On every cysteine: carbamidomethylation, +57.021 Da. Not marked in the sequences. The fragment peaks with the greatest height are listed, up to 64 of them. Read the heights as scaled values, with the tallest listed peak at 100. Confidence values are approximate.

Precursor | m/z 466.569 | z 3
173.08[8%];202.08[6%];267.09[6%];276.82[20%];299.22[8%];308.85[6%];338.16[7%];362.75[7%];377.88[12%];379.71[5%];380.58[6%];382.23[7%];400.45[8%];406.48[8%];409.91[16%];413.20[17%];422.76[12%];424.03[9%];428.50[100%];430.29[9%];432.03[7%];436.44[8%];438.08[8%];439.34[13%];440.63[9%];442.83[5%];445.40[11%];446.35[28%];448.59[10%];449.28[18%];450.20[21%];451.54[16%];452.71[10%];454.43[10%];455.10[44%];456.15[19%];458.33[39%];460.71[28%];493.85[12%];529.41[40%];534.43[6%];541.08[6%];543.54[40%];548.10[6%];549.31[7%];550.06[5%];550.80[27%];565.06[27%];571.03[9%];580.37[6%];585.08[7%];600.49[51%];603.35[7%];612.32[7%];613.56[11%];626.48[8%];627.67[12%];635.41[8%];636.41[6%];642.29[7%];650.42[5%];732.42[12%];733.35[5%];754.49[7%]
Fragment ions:
173.08	b2
276.82	y4^2+
377.88	y6^2+
413.20	b4-17
424.03	b8^2+
428.50	y7^2+ or y11^3+
430.29	b4
438.08	y3
460.71	parent-18^3+
549.31	y9^2+
613.56	y10^2+
626.48	b11^2+
754.49	y6
Best match: DGKELTSDNKYK
Posterior probability: 99%
Close rivals: none found
Mods: none
Calculated mass: 1396.6834 Da
Backbone bonds with an ion: 7 of 11
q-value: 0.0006
Protein: Titin (Ttn, A2ASS6)
Location: 8510-8521
Protein's organism: Mus musculus
Precursor neutral mass: 1396.685 Da
Residues whose order the peaks leave open: D1-G2, L5-T6, S7-D8, K10-Y11

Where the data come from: The biological source of the sample is Mus musculus. enzyme=trypsin. Measured on LTQ Orbitrap Elite (CID). MS2 resolution: low (0.5 m/z tolerance).